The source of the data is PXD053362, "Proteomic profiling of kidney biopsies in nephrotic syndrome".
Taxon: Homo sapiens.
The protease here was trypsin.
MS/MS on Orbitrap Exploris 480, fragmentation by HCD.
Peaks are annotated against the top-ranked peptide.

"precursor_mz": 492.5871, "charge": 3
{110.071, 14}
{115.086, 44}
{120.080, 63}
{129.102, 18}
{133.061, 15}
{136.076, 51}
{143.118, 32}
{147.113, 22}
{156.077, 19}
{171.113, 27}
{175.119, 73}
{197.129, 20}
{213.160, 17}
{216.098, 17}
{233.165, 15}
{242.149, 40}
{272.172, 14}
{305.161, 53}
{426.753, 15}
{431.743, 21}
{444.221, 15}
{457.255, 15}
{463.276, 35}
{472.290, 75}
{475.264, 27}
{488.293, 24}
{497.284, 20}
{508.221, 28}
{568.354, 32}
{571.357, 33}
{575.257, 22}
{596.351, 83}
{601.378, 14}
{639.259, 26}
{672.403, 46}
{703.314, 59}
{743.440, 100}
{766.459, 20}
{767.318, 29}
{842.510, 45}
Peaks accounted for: {"175.119": "y1", "508.221": "y4", "639.259": "y5", "767.318": "y7", "497.284": "b5", "596.351": "b6", "766.459": "b8", "444.221": "y4-CH4SO", "575.257": "y5-CH4SO", "568.354": "a6", "242.149": "internal LGA"}
Best hit: ARPATVLGAMEM[Oxidation]GR 0.90; or ARPATVLGAM[Oxidation]EMGR 0.10
The doubt is over which residue is modified.
PTMs: oxidation on M12 | Chemical formula: C60H106N20O19S2 | Theoretical neutral mass: 1474.7385 Da | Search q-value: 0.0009 | Neutral mass: 1474.739 Da | Residues whose order the peaks leave open: A1-T5, E11-G13